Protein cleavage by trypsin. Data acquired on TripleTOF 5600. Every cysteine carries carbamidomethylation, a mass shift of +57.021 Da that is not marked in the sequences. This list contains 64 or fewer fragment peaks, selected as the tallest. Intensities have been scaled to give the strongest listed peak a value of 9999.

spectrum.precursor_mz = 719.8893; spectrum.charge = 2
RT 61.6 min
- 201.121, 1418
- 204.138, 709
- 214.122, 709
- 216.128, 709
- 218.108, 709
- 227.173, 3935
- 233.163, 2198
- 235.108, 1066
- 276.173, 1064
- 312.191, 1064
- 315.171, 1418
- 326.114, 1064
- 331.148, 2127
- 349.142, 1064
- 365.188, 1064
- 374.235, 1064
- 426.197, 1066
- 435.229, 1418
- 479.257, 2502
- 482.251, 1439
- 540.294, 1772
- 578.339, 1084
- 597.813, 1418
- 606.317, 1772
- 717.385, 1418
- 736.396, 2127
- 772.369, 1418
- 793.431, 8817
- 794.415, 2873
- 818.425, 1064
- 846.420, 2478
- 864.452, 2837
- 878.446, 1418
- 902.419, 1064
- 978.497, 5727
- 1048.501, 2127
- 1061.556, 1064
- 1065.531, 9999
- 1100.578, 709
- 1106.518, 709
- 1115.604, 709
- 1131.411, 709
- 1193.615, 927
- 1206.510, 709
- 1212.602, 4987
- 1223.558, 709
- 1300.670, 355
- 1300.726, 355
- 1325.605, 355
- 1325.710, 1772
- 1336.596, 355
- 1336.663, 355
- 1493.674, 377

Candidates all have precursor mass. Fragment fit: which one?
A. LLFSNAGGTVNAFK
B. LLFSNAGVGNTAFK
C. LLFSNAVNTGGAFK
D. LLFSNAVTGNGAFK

Best fit: A
Matched b and y ions per candidate: 10 for A, 8 for B, 8 for C and 7 for D.

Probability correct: 99%
Peak labels: internal TV = 201.121 | b2 = 227.173 | internal FS = 235.108 | y4 = 479.257 | y5 = 578.339 | y7 = 736.396 | y8 = 793.431 | y9 = 864.452 | y10 = 978.497 | y11-NH3 = 1048.501 | y11 = 1065.531 | y12 = 1212.602 | y13 = 1325.710